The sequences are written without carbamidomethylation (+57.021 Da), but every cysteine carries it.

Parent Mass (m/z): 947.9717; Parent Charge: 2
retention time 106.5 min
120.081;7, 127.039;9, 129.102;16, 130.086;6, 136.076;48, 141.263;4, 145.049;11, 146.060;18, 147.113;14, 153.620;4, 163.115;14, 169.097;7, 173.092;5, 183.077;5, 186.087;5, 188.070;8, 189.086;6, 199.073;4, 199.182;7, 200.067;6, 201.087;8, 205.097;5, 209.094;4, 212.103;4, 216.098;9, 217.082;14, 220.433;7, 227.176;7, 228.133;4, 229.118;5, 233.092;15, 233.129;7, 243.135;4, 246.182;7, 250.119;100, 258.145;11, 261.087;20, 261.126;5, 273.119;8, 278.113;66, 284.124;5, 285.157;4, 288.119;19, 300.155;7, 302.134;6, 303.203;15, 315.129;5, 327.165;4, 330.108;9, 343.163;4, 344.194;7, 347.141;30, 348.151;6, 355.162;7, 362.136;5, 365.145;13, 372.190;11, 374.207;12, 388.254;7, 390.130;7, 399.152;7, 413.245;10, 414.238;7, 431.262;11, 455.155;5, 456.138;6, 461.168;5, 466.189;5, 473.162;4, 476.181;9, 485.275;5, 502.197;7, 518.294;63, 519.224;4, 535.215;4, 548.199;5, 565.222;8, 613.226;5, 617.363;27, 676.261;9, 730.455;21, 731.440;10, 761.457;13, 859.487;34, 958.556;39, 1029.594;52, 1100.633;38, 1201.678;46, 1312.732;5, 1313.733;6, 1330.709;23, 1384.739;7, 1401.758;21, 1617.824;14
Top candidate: NYSEAETAAVELVSQGVK, probability 99%
Error: -1.7 ppm; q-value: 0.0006; Measured neutral mass: 1893.929 Da; Residues whose order the peaks leave open: N1-Y2, E11-L12
What each peak is: 250.119 (a2), 278.113 (b2), 518.294 (y5), 1029.594 (y10), 136.076 (imm(Y)), 1201.678 (y12), 958.556 (y9), 1100.633 (y11), 859.487 (y8), 617.363 (y6), 1330.709 (y13), 1401.758 (y14), 261.087 (b2-NH3), 288.119 (int. SEA), 129.102 (y1-H2O), 303.203 (y3), 217.082 (int. SE), 147.113 (y1), 1617.824 (y16), 365.145 (b3), 372.190 (int. VSQG), 431.262 (y4), 216.098 (int. SQ), 476.181 (b4-H2O), 676.261 (b6-H2O), 273.119 (int. SQG), 201.087 (int. EA), 565.222 (b5), 414.238 (y4-NH3), 300.155 (int. AVE), 246.182 (y2), 1384.739 (y14-NH3), 302.134 (int. AET), 130.086 (y1-NH3), 189.086 (int. SE-CO), 186.087 (int. QG), 183.077 (int. EA-H2O), 548.199 (b5-NH3), 173.092 (int. TA), 229.118 (int. VE), 284.124 (int. AET-H2O), 285.157 (int. QGV), 199.073 (int. SE-H2O), 243.135 (int. EL)

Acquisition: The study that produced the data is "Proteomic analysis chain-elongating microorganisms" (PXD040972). The sample: organism: Clostridium kluyveri-dominated enrichment culture; material: cell pellet; medium: mineral medium. The protease here was trypsin. Data were collected with HCD fragmentation on Q Exactive.